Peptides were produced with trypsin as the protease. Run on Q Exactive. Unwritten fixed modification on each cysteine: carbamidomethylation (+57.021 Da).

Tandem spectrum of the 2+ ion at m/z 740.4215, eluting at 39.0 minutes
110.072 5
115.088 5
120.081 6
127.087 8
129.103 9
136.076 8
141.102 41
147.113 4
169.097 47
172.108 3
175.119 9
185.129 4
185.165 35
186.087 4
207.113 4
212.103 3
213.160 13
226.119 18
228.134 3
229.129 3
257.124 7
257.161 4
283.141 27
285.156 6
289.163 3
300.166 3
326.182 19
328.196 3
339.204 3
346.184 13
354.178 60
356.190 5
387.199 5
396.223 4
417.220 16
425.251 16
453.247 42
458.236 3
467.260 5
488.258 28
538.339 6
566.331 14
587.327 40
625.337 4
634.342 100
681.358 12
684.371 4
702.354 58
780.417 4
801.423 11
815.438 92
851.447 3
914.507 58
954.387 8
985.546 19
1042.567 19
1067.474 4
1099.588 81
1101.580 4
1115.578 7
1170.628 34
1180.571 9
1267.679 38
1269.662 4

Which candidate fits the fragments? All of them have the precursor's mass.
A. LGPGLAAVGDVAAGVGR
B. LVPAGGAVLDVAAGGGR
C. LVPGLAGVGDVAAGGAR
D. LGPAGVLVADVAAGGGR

B. In terms of matched b and y ions, the counts are 4 for A, 17 for B, 6 for C and 11 for D.

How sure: 99%
Fragment matches: {"141.102": "int PA-28", "169.097": "int PA", "175.119": "y1", "185.165": "a2", "186.087": "int AGG", "213.160": "b2", "226.119": "int PAG", "228.134": "int GAV", "257.124": "int AGGA", "283.141": "int PAGG", "285.156": "int GGAV", "289.163": "y3", "346.184": "y4", "354.178": "int PAGGA", "417.220": "y5", "453.247": "int PAGGAV", "488.258": "y6", "538.339": "a7", "566.331": "b7", "587.327": "y7", "625.337": "y15-18^2", "634.342": "y15^2", "702.354": "y8", "815.438": "y9", "914.507": "y10", "985.546": "y11", "1042.567": "y12", "1099.588": "y13", "1170.628": "y14", "1267.679": "y15"}